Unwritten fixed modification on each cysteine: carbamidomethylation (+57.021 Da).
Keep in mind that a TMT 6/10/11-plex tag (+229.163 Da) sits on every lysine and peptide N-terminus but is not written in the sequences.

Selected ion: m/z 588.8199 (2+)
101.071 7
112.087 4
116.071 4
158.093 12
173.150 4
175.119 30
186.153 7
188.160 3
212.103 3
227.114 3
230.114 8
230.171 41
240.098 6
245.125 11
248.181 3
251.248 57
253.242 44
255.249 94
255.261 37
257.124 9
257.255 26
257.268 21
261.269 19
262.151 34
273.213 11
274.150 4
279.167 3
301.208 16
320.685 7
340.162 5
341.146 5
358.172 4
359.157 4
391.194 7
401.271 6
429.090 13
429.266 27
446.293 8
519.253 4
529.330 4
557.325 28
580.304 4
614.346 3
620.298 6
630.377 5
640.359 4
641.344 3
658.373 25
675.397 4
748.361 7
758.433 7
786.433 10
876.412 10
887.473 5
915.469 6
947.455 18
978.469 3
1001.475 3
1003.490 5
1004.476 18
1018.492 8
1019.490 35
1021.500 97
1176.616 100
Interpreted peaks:
| m/z | ion |
|---|---|
| 101.071 | Q immonium |
| 112.087 | R-NH3 immonium |
| 158.093 | y1-NH3 |
| 175.119 | y1 |
| 230.171 | intact tag |
| 245.125 | y2-NH3 |
| 262.151 | y2 |
| 273.213 | a1 |
| 301.208 | b1 |
| 340.162 | internal QQT-H2O |
| 341.146 | internal TQE-H2O |
| 358.172 | internal QQT |
| 359.157 | internal TQE |
| 391.194 | y3 |
| 401.271 | a2 |
| 429.266 | b2 |
| 519.253 | y4 |
| 529.330 | a3 |
| 557.325 | b3 |
| 580.304 | prec-NH3 2+ |
| 620.298 | y5 |
| 630.377 | a4 |
| 640.359 | b4-H2O |
| 641.344 | b4-NH3 |
| 658.373 | b4 |
| 748.361 | y6 |
| 758.433 | a5 |
| 786.433 | b5 |
| 876.412 | y7 |
| 887.473 | a6 |
| 915.469 | b6 |
| 1176.616 | prec |
Candidate sequences:
#1 AQQTQESR	good, 90%
Precursor error: +13.2 ppm | Explained intensity: 44% | Bond coverage: 7 of 7 | From protein: Desmoplakin a (A0A3Q2DHX6) | Position in protein: 1847-1854 | Organism: Cyprinodon variegatus | Measured neutral mass: 1175.625 Da | Order not fixed by the main ion series: none

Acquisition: organism=Cyprinodon variegatus. The sample: run type: fraction series; material: liver; sex: male; TMT mix: 5 ethinyl estradiol 100 ng/L pools and 5 solvent control (DMSO) pools; time: 7 days exposure. enzyme=trypsin. Which instrument? LTQ Orbitrap Elite.